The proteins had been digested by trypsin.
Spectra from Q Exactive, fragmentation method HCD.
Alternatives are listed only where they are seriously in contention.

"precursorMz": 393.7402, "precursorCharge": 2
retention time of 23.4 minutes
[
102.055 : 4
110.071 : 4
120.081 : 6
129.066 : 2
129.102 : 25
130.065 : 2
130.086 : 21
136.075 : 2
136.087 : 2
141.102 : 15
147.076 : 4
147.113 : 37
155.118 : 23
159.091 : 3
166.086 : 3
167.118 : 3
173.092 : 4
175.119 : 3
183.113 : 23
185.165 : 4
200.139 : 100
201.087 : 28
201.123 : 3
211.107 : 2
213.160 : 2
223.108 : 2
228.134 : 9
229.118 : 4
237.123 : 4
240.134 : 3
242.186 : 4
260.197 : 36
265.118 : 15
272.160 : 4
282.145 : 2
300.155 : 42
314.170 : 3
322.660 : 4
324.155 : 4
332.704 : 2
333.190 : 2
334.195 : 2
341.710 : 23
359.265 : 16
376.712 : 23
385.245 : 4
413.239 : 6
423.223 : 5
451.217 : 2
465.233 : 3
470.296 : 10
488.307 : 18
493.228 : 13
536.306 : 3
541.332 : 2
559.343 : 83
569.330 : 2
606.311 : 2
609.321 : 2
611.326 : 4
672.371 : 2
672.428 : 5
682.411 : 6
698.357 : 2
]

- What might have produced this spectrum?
  NIAEVIK (confidence 0.99)

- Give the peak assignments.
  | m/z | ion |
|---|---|
| 102.055 | Imm-E |
| 129.102 | y1-H2O |
| 130.086 | y1-NH3 |
| 147.113 | y1 |
| 173.092 | int(AE-CO) |
| 185.165 | int(VI-CO) |
| 200.139 | a2 |
| 201.087 | int(AE) |
| 201.123 | int(EV-CO) |
| 211.107 | b2-NH3 |
| 213.160 | int(VI) |
| 228.134 | b2 |
| 229.118 | int(EV) |
| 242.186 | y2-H2O |
| 260.197 | y2 |
| 282.145 | b3-NH3 |
| 300.155 | int(AEV) |
| 314.170 | int(IAE) |
| 359.265 | y3 |
| 413.239 | int(IAEV) |
| 470.296 | y4-H2O |
| 488.307 | y4 |
| 541.332 | y5-H2O |
| 559.343 | y5 |
| 672.428 | y6 |